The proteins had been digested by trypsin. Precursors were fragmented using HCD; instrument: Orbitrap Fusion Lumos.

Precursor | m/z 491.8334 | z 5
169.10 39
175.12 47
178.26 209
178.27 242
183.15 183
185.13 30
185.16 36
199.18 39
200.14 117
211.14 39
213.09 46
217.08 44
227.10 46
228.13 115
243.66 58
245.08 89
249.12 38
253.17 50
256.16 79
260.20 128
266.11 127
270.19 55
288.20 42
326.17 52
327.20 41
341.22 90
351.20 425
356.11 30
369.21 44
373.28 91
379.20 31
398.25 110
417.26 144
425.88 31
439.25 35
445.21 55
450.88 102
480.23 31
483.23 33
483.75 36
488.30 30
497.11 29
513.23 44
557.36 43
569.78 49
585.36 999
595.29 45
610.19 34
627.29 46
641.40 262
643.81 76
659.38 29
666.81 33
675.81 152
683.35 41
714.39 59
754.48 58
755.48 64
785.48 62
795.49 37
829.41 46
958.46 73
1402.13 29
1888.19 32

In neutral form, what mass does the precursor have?
From (m/z − 1.00728) × 5 we get 2454.131 Da.

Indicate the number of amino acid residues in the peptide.
Its length is 21 residues.

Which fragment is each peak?
y(9)++ at 513.23, y(10)++ +L at 569.78, y(11)++ +D at 627.29, y(12)++ +P at 675.81, y(12)+++ at 450.88, b(2) +LR at 270.19, b(3) +F at 417.26, b(5) +PA at 585.36, b(6) +E at 714.39, b(7) +D at 829.41, b(8) +E at 958.46, y(2)-H2O at 200.14, y(11)-CH4SO++ at 595.29, y(12)-CH4SO++ at 643.81, y(12)-H2O++ at 666.81, b(2)-NH3 at 253.17, a(5) at 557.36, int(PDL) at 326.17, int(FPAE) at 445.21

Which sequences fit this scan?
#1 LRFPAEDEFPDLSAHNNHM(ox)AK (confident, 99%)

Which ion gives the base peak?
The peak at m/z 585.36 is b(5): the first 5 residues (LRFPA), charge 1+.

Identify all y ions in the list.
y9, y10, y11 and y12.

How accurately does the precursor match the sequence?
The error is -3.3 ppm, given a calculated m/z of 491.8350.